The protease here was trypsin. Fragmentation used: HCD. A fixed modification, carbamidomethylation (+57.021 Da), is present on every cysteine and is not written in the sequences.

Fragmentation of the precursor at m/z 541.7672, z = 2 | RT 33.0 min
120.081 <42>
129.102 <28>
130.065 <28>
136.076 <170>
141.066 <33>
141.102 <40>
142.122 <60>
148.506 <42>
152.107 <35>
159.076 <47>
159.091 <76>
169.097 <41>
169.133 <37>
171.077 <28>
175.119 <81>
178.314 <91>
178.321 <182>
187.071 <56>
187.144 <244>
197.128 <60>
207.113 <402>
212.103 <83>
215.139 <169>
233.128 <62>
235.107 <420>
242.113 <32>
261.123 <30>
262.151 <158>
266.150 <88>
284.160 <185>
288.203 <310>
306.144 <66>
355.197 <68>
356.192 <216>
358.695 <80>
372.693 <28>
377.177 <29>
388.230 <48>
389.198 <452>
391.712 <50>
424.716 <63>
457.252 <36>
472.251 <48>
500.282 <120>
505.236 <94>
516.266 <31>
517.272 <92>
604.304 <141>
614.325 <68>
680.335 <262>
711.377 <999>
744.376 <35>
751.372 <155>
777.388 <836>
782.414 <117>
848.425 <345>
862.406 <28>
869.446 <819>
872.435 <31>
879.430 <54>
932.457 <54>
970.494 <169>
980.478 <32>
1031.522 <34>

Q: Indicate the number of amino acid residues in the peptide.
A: Residue count: 9.

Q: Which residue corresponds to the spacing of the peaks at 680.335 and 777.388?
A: The peaks are 97.053 apart, matching proline (P) with residue mass 97.053.

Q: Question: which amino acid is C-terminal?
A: That is arginine (R).

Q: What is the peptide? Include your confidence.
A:
- AYAPYENVR | firm

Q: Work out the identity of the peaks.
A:
777.388  y6
389.198  y6++
235.107  b2
207.113  a2
848.425  y7
680.335  y5
136.076  Imm-Y
517.272  y4
175.119  y1
306.144  b3
424.716  y7++
388.230  y3
Probably co-isolated: RKGDTWQFVQDSR, charge 3, m/z 541.61; its peaks: y2 262.151, y3 377.177, b4 457.252, y4 505.236, y5 604.304, b6 744.376, y6 751.372, b7 872.435, y7 879.430